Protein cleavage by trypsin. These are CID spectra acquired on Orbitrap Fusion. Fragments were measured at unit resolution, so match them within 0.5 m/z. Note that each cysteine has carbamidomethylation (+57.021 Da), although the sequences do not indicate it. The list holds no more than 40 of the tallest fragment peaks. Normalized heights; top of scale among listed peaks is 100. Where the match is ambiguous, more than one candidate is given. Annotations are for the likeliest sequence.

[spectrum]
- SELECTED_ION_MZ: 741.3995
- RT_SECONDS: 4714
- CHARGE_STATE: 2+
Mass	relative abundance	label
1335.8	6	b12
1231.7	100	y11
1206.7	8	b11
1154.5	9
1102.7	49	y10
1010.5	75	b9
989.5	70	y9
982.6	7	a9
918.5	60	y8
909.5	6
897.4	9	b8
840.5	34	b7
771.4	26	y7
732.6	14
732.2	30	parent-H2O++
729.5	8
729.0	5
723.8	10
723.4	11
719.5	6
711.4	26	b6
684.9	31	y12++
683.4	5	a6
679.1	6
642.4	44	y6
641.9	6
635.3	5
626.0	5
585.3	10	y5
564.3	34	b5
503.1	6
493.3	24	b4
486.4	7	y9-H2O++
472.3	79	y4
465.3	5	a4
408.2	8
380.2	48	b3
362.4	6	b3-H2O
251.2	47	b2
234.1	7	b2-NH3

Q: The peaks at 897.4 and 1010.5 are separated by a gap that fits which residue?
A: Taking the difference yields 113.1, in agreement with leucine or isoleucine (L/I), residue mass 113.1.

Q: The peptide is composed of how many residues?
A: Peptide length = 13 residues.

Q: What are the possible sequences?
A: IHEIAFEGLPVEK [99%]

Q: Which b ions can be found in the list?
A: b2, b3, b4, b5, b6, b7, b8, b9, b11 and b12.